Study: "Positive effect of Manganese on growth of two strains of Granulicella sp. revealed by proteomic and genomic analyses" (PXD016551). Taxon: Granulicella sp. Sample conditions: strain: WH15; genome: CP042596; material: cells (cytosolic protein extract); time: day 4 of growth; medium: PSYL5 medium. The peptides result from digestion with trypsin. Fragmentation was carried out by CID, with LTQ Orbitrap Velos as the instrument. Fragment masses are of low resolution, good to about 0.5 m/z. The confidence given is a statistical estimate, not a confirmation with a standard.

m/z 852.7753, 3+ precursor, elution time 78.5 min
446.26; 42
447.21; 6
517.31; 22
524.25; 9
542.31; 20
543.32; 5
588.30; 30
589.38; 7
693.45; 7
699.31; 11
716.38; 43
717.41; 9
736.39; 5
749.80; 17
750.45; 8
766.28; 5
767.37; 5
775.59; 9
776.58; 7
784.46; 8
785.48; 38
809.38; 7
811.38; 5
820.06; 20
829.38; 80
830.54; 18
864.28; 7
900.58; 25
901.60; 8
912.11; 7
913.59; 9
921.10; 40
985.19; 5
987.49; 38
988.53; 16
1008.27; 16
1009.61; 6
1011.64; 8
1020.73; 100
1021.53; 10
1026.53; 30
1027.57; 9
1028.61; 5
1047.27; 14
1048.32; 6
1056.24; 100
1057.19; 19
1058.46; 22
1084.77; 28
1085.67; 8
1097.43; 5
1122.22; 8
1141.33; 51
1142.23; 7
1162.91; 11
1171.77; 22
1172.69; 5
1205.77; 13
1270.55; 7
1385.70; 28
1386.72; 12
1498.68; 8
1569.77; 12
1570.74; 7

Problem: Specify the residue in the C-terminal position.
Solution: Lysine, symbol K.

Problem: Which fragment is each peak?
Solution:
- 1056.24: b20^2
- 1020.73: b19^2
- 829.38: y8
- 1141.33: b22^2
- 716.38: y7
- 446.26: y4
- 921.10: b17^2
- 785.48: b14^2
- 987.49: y10
- 1026.53: b9
- 588.30: y6
- 1385.70: b12
- 1084.77: b21^2
- 900.58: y9
- 1058.46: y11
- 517.31: y5
- 1171.77: y22^2 or y12
- 542.31: b5
- 820.06: b15-H2O^2
- 830.54: y8 isotope
- 749.80: b13^2
- 988.53: y10 isotope
- 1008.27: y19^2
- 1047.27: b20-H2O^2
- 1205.77: b23^2
- 1386.72: b12 isotope
- 1569.77: b14
- 699.31: y7-NH3 or y14-H2O^2
- 717.41: y7 isotope
- 524.25: b5-H2O
- 913.59: b8
- 1027.57: b9 isotope
- 1011.64: b19-H2O^2
- 1122.22: y21^2
- 784.46: b7
- 901.60: y9 isotope
- 1498.68: b13
- 864.28: b16^2
- 1570.74: b14 isotope
- 589.38: y6 isotope
- 693.45: b12^2
- 912.11: b17-H2O^2
- 1270.55: b11
- 447.21: y4 isotope
- 811.38: y8-H2O
- 985.19: b18^2
- 543.32: b5 isotope

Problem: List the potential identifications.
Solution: TIVEVNQEIDEDLASAIQAAGIEK
Assignment confidence: 99%

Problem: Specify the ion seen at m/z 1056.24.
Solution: You are looking at b20^2 at m/z 1056.24, which corresponds to the first 20 residues (TIVEVNQEIDEDLASAIQAA), charge 2+.

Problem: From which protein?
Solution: DNA-directed RNA polymerase subunit beta' (rpoC, A0A7W8E2M8, Granulicella aggregans), residues 856 to 879.

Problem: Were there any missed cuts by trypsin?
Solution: The peptide contains none.

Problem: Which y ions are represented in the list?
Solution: y4, y5, y6, y7, y8, y9, y10, y11, y19 and y21.